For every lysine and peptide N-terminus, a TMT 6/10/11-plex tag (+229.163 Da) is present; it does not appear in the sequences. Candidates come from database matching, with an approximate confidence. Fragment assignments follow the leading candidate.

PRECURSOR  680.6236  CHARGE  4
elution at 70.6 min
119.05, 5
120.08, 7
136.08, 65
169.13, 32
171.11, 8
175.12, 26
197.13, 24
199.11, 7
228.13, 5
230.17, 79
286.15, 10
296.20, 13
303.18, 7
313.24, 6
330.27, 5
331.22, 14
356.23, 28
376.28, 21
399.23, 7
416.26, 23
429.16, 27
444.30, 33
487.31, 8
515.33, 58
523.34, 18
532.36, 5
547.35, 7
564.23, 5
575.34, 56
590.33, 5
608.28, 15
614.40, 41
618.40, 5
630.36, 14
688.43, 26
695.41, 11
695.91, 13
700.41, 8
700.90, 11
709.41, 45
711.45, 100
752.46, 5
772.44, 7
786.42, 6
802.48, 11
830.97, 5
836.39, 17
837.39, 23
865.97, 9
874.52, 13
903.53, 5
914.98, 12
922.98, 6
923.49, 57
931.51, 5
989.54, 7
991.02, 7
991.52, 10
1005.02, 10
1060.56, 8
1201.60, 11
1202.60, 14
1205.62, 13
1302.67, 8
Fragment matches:
175.12 y1
303.18 y2
416.26 y3
515.33 y4
614.40 y5
711.45 y6
356.23 y6(2+)
874.52 y7
989.54 y8
1205.62 y10
1302.67 y11
331.22 b1
444.30 b2
575.34 b3
688.43 b4
802.48 b5
931.51 b6
1060.56 b7
709.41 b8(2+)
865.97 b11(2+)
923.49 b12(2+)
1005.02 b13(2+)
286.15 y2-NH3
399.23 y3-NH3
700.41 b8-H2O(2+)
700.90 b8-NH3(2+)
914.98 b12-NH3(2+)
547.35 a3
903.53 a6
169.13 internal PV-CO
171.11 internal PT-CO
197.13 internal PV
199.11 internal PT
228.13 internal LN
296.20 internal PVV
429.16 internal PTDD
487.31 internal EK
136.08 Imm-Y
230.17 tag ion
Likeliest peptide: TLMLNEEKPTDDYPVVLQR
Conf.: very high
Modified residues: only the fixed ones; Calculated mass: 2718.4668 Da; Backbone bonds with an ion: 17 of 18; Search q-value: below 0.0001; Measured neutral mass: 2718.465 Da; Stretches of unproven order: T10-D11

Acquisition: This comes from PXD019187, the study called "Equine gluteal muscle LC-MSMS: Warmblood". Source species: Equus caballus. The sample: strain: Warmblood; material: gluteus medius muscle; mixed groups: myofibrillar myopathy and control horses in one TMT10 set; extract: RIPA buffer protein extract, tryptic peptides. The proteins were cleaved with trypsin. Acquisition was done on Q Exactive HF.